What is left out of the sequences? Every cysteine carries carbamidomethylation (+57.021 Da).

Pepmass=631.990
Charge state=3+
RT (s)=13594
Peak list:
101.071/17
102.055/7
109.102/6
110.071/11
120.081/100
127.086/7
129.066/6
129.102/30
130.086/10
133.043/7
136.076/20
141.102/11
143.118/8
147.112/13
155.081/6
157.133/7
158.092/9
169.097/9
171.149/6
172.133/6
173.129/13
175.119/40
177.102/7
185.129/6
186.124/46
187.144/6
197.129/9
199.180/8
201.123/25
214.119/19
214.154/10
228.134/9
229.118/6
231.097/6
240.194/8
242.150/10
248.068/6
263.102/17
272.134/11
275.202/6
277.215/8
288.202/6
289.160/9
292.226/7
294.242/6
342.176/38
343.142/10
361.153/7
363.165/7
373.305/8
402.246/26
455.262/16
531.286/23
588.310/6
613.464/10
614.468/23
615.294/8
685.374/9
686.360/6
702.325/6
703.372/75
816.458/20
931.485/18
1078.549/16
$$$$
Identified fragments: 175.119 is y1, 289.160 is y2, 402.246 is y3, 531.286 is y4, 703.372 is y6, 816.458 is y7, 931.485 is y8, 1078.549 is y9, 214.119 is b2, 342.176 is b3, 455.262 is b4, 615.294 is b5, 702.325 is b6, 158.092 is y1-NH3, 272.134 is y2-NH3, 186.124 is a2, 157.133 is internal IA-CO, 173.129 is internal SI-CO, 185.129 is internal IA, 201.123 is internal SI, 214.154 is internal QI-CO, 228.134 is internal VQ, 229.118 is internal DI, 231.097 is internal TE, 242.150 is internal QI, 248.068 is internal CS, 263.102 is internal FD, 343.142 is internal ICS-H2O, 361.153 is internal ICS, 101.071 is imm Q, 102.055 is imm E, 120.081 is imm F, 133.043 is imm C(cam)
Interpretation: NVQICSIFDIATELNR picked at isotope +1 0.90
Intensity explained: 69%
Bonds covered: 13 of 15
Protein: Lipoamide acyltransferase component of branched-chain alpha-keto acid dehydrogenase complex, mitochondrial (DBT, P11182)
Protein positions: 361-376
Species: Homo sapiens
Observed mass: 1892.948 Da (M+1 peak)
Order not shown by the fragments: N1-V2, A11-T12

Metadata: Species of origin: Homo sapiens. The sample: strain: HUVEC (primary human umbilical vein endothelial cells); material: endothelial cells; treatment: interleukin 1-beta; extract: nuclear protein fraction; method: label-free DDA, Q Exactive. Enzyme: trypsin. These are HCD spectra.